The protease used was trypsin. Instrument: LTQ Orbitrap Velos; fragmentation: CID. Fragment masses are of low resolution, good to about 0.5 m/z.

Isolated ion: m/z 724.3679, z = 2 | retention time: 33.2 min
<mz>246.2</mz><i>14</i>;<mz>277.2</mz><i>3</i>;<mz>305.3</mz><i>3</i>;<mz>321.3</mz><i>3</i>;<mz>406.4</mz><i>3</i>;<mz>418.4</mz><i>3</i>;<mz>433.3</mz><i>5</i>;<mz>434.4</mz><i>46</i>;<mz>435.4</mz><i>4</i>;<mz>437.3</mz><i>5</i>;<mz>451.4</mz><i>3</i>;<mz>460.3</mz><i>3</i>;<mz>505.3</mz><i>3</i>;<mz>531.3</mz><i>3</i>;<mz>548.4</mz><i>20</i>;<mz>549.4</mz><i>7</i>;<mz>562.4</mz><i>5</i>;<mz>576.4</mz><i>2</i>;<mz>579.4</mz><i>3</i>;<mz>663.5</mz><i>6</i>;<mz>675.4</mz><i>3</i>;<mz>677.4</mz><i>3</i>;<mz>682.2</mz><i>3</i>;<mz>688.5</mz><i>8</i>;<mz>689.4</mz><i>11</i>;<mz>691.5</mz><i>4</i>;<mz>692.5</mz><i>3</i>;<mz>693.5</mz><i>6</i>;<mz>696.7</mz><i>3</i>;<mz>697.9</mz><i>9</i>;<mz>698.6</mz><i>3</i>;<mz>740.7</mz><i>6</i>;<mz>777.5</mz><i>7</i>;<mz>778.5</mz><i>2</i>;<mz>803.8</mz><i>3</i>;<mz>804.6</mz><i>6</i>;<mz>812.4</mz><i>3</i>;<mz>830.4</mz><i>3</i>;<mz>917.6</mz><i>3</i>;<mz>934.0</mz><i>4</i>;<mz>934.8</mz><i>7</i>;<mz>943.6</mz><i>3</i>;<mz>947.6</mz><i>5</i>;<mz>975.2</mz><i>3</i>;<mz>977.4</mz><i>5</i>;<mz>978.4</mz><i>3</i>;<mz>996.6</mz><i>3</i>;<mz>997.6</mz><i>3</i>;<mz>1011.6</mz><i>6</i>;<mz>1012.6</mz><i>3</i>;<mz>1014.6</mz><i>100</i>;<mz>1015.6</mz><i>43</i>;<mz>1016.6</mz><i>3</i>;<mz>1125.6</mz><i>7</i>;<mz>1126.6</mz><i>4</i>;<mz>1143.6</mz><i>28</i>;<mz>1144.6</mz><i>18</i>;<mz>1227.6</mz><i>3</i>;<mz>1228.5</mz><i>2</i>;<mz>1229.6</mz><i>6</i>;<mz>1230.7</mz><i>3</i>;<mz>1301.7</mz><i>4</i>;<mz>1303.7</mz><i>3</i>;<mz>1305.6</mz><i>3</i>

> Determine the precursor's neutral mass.
Neutral mass = 2 × (m/z − 1.00728) = 1446.721 Da.

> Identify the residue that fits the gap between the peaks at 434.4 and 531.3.
The interval measures 96.9 and matches proline (P), residue mass 97.1.

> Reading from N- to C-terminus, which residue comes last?
R (arginine).

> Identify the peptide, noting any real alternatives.
(itraq8)-EPSTYEYVR (90%)

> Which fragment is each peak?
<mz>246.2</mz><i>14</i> unassigned;<mz>277.2</mz><i>3</i> unassigned;<mz>305.3</mz><i>3</i> unassigned;<mz>321.3</mz><i>3</i> unassigned;<mz>406.4</mz><i>3</i> a1;<mz>418.4</mz><i>3</i> unassigned;<mz>433.3</mz><i>5</i> unassigned;<mz>434.4</mz><i>46</i> b1;<mz>435.4</mz><i>4</i> b1+i;<mz>437.3</mz><i>5</i> y3;<mz>451.4</mz><i>3</i> unassigned;<mz>460.3</mz><i>3</i> unassigned;<mz>505.3</mz><i>3</i> unassigned;<mz>531.3</mz><i>3</i> b2;<mz>548.4</mz><i>20</i> y4-H2O;<mz>549.4</mz><i>7</i> unassigned;<mz>562.4</mz><i>5</i> unassigned;<mz>576.4</mz><i>2</i> unassigned;<mz>579.4</mz><i>3</i> unassigned;<mz>663.5</mz><i>6</i> unassigned;<mz>675.4</mz><i>3</i> unassigned;<mz>677.4</mz><i>3</i> unassigned;<mz>682.2</mz><i>3</i> unassigned;<mz>688.5</mz><i>8</i> unassigned;<mz>689.4</mz><i>11</i> unassigned;<mz>691.5</mz><i>4</i> unassigned;<mz>692.5</mz><i>3</i> unassigned;<mz>693.5</mz><i>6</i> unassigned;<mz>696.7</mz><i>3</i> unassigned;<mz>697.9</mz><i>9</i> unassigned;<mz>698.6</mz><i>3</i> unassigned;<mz>740.7</mz><i>6</i> unassigned;<mz>777.5</mz><i>7</i> unassigned;<mz>778.5</mz><i>2</i> unassigned;<mz>803.8</mz><i>3</i> unassigned;<mz>804.6</mz><i>6</i> unassigned;<mz>812.4</mz><i>3</i> y6-H2O;<mz>830.4</mz><i>3</i> y6;<mz>917.6</mz><i>3</i> y7;<mz>934.0</mz><i>4</i> unassigned;<mz>934.8</mz><i>7</i> unassigned;<mz>943.6</mz><i>3</i> unassigned;<mz>947.6</mz><i>5</i> unassigned;<mz>975.2</mz><i>3</i> unassigned;<mz>977.4</mz><i>5</i> unassigned;<mz>978.4</mz><i>3</i> unassigned;<mz>996.6</mz><i>3</i> y8-H2O;<mz>997.6</mz><i>3</i> unassigned;<mz>1011.6</mz><i>6</i> b6;<mz>1012.6</mz><i>3</i> b6+i;<mz>1014.6</mz><i>100</i> y8;<mz>1015.6</mz><i>43</i> y8+i;<mz>1016.6</mz><i>3</i> unassigned;<mz>1125.6</mz><i>7</i> unassigned;<mz>1126.6</mz><i>4</i> unassigned;<mz>1143.6</mz><i>28</i> unassigned;<mz>1144.6</mz><i>18</i> unassigned;<mz>1227.6</mz><i>3</i> unassigned;<mz>1228.5</mz><i>2</i> unassigned;<mz>1229.6</mz><i>6</i> unassigned;<mz>1230.7</mz><i>3</i> unassigned;<mz>1301.7</mz><i>4</i> unassigned;<mz>1303.7</mz><i>3</i> unassigned;<mz>1305.6</mz><i>3</i> unassigned

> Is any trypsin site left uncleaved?
Zero missed sites.

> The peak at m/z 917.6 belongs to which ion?
The peak at m/z 917.6 is assigned to y7, which represents the last 7 residues (STYEYVR), charge 1+.